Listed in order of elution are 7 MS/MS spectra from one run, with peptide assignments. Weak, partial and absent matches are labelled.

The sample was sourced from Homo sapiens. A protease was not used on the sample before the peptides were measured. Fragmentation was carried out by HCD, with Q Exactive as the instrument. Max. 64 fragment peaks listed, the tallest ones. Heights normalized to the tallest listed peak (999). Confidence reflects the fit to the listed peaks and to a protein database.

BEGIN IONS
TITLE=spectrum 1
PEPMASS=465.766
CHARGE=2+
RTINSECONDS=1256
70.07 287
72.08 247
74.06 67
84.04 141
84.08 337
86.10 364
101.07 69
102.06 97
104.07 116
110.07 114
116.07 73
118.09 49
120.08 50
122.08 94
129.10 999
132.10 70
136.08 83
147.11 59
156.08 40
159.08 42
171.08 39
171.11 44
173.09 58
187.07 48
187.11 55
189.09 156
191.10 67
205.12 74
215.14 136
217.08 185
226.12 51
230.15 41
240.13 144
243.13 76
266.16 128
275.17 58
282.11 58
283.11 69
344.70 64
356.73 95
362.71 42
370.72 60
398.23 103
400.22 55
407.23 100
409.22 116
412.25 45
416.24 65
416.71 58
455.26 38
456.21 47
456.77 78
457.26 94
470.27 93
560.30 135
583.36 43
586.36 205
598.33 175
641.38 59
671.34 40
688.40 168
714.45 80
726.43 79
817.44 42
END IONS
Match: SEKPQTKL
Chance of being right: 0.65
Fragment ions:
86.10  imm L/I
84.08  imm K-NH3
70.07  imm P
586.36  y5
217.08  b2
189.09  a2
84.04  imm E-H2O
102.06  imm E
457.26  precursor-NH3++
714.45  y6
132.10  y1
101.07  imm Q
74.06  imm T
400.22  b7++
671.34  b6
455.26  KPQT internal

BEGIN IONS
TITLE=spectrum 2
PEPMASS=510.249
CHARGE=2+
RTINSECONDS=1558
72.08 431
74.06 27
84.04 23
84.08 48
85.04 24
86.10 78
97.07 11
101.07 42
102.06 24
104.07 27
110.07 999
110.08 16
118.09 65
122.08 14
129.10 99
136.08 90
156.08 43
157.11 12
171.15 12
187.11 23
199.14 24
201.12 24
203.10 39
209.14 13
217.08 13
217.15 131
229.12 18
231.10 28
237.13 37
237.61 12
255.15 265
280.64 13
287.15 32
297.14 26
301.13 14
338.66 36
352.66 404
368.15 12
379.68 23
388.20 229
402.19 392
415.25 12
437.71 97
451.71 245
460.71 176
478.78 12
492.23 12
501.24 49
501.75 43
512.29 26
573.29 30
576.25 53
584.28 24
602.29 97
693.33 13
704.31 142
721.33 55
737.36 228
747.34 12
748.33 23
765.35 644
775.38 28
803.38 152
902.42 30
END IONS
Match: RETGGTYHV
Chance of being right: 0.99
Calculated monoisotopic mass: 1018.4832 Da
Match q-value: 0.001
Residues the ladder does not order: R1-G5
Fragment ions:
110.07  imm H
765.35  b7
72.08  imm V
255.15  y2
451.71  b8++
737.36  a7
602.29  b6
136.08  imm Y
118.09  y1
501.24  b5
237.13  y2-H2O
902.42  b8
74.06  imm T
584.28  b6-H2O
102.06  imm E
748.33  b7-NH3
84.04  imm E-H2O
301.13  YH internal
747.34  b7-H2O
Probable second peptide in the scan: TEHAHQVVV/2 at m/z 510.27, with y2 217.15, b2 231.10, b3 368.15, b5 576.25, b6 704.31, b7 803.38

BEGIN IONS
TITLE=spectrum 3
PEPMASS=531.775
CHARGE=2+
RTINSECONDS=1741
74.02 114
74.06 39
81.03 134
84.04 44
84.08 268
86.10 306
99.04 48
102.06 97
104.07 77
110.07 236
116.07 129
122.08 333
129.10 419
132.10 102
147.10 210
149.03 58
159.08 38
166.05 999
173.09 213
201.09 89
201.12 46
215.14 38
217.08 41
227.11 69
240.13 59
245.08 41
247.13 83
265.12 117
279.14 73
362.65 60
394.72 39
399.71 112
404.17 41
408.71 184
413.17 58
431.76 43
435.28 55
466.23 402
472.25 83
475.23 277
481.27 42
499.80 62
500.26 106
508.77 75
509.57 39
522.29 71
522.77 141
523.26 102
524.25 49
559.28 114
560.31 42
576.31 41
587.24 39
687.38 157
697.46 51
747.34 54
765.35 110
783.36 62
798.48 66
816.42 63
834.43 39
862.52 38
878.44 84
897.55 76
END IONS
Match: RESVSKEDL
Chance of being right: 0.85
Calculated monoisotopic mass: 1061.5353 Da
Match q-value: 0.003
Residues the ladder does not order: R1-V4
Fragment ions:
466.23  b8++
86.10  imm L/I
84.08  imm K-NH3
408.71  b7++
687.38  b6
522.77  precursor-H2O++
559.28  b5
399.71  b7-H2O++
132.10  y1
523.26  precursor-NH3++
102.06  imm E
247.13  y2
472.25  b4
816.42  b7
84.04  imm E-H2O

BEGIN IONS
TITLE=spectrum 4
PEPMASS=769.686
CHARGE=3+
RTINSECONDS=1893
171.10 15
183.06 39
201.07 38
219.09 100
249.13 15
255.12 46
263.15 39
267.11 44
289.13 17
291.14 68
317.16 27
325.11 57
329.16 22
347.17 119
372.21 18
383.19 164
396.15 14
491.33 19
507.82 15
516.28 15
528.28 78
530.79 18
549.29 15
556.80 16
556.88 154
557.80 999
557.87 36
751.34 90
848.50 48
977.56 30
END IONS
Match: unknown

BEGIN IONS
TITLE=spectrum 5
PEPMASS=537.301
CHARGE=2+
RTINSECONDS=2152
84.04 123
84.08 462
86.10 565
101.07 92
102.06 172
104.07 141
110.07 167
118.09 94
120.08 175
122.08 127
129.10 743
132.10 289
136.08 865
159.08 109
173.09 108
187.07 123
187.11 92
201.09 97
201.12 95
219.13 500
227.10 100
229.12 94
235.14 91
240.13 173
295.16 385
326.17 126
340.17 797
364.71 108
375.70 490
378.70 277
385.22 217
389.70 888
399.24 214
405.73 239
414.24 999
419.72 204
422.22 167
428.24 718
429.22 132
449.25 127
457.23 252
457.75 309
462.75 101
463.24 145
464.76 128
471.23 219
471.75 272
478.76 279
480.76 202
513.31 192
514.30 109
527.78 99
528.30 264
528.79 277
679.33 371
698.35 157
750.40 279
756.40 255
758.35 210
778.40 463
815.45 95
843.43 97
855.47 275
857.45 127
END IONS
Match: REVKNEVSL
Chance of being right: 0.85
Calculated monoisotopic mass: 1072.5877 Da
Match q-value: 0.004
Residues the ladder does not order: R1-V3, N5-E6
Fragment ions:
428.24  b7++
86.10  imm L/I
219.13  y2
84.08  imm K-NH3
132.10  y1
378.70  b6++
528.79  precursor-NH3++
855.47  b7
471.75  b8++
528.30  precursor-H2O++
756.40  b6
385.22  b3
419.72  b7-NH3++
513.31  b4
102.06  imm E
463.24  b8-NH3++
84.04  imm E-H2O
462.75  b8-H2O++
201.12  y2-H2O

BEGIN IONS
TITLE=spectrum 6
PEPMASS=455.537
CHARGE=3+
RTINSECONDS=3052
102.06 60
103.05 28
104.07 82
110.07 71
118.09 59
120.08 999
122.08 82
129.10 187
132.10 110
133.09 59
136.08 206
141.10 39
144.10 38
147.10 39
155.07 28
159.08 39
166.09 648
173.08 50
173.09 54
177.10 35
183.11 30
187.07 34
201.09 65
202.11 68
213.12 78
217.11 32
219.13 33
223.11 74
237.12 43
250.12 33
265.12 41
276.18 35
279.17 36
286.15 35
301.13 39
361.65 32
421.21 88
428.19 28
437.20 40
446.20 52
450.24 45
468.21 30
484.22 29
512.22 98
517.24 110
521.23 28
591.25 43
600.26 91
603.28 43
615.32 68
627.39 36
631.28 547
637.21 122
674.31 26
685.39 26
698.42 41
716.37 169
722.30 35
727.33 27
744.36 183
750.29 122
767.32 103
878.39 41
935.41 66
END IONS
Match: none found

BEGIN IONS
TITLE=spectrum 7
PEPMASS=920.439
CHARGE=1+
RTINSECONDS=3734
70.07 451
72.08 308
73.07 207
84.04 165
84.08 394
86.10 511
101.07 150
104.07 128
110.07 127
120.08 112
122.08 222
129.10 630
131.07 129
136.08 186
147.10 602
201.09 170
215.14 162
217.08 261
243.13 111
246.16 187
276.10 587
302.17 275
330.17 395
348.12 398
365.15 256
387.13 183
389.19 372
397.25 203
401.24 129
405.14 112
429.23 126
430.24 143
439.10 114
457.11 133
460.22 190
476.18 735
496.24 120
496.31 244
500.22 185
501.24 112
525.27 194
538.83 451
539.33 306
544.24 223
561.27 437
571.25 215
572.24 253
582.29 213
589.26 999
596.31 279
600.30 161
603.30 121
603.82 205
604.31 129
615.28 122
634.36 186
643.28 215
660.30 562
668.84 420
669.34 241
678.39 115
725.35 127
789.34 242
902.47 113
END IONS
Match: AEM(ox)QLAEL
Chance of being right: 0.95
Calculated monoisotopic mass: 919.4321 Da
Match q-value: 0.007
Residues the ladder does not order: A1-E2
Fragment ions:
589.26  b5
476.18  b4
660.30  b6
86.10  imm L/I
561.27  a5
348.12  b3
389.19  M(ox)QL internal
596.31  b6-CH4SO
572.24  b5-NH3
789.34  b7
643.28  b6-NH3
571.25  b5-H2O
525.27  b5-CH4SO
460.22  M(ox)QLA internal
387.13  EM(ox)Q-H2O internal
201.09  b2
84.04  imm E-H2O
101.07  imm Q
405.14  EM(ox)Q internal
243.13  y2-H2O